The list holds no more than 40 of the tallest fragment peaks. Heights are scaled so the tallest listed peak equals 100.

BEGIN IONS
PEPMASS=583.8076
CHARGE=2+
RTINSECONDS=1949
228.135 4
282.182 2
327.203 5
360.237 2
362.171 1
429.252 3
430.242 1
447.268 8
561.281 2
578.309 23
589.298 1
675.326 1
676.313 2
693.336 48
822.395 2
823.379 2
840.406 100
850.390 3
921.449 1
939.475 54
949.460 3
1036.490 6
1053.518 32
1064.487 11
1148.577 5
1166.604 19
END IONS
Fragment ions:
ion	m/z
y7	840.406
y8	939.475
y6	693.336
y9	1053.518
y5	578.309
prec	1166.604
y4	447.268
y9-NH3	1036.490
b3	327.203
b2	228.135
y7-NH3	823.379
y6-NH3	676.313
y3	360.237
y7-H2O	822.395
y5-NH3	561.281
b5	589.298
y6-H2O	675.326
int VFD	362.171
y4-NH3	430.242
Peptide call: INVFDMSGKR (confident)
PTMs: none
Molecular formula: C50H83N15O15S
Error: +7.9 ppm
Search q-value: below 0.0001
Measured neutral mass: 1165.601 Da

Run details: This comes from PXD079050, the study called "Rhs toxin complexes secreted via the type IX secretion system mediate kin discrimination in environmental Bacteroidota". The sample material stems from Chryseobacterium nematophagum. Digestion of the proteins employed trypsin. Recorded on timsTOF HT.